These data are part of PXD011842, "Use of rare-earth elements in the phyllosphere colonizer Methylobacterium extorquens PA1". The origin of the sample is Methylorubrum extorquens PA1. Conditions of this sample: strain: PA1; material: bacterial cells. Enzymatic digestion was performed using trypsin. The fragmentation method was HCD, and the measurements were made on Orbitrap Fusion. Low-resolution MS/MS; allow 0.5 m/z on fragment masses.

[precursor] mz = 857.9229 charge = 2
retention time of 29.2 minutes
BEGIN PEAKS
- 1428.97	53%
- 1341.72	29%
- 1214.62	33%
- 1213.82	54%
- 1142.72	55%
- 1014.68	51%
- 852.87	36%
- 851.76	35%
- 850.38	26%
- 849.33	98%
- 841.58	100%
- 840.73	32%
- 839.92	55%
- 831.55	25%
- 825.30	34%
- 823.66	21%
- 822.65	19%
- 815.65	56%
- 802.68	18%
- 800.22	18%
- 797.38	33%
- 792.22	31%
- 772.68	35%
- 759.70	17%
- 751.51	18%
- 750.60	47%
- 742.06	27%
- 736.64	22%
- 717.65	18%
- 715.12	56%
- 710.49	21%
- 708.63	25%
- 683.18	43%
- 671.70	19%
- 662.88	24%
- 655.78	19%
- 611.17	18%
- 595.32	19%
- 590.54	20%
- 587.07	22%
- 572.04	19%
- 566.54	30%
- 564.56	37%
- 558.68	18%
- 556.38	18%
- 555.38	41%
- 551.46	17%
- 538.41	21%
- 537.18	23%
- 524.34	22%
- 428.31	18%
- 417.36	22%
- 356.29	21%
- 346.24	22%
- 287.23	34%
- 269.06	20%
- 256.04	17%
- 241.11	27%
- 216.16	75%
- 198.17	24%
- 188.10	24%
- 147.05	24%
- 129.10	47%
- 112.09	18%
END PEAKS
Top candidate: NTASQAQYDTAFAAKK, 99%
PTMs: none
Molecular formula: C74H115N21O26
Precursor error: -0.6 ppm
Matched intensity: 43%
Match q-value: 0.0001
Precursor neutral mass: 1713.831 Da
Fragment annotation:
147.05  y1
417.36  y4
564.56  y5
736.64  y7
851.76  y8
1014.68  y9
1142.72  y10
572.04  y10^2
1213.82  y11
1341.72  y12
671.70  y12^2
1428.97  y13
715.12  y13^2
750.60  y14^2
216.16  b2
287.23  b3
198.17  b2-H2O
356.29  b4-H2O
555.38  b6-H2O
188.10  a2
346.24  y3 or a4
849.33  p-H2O^2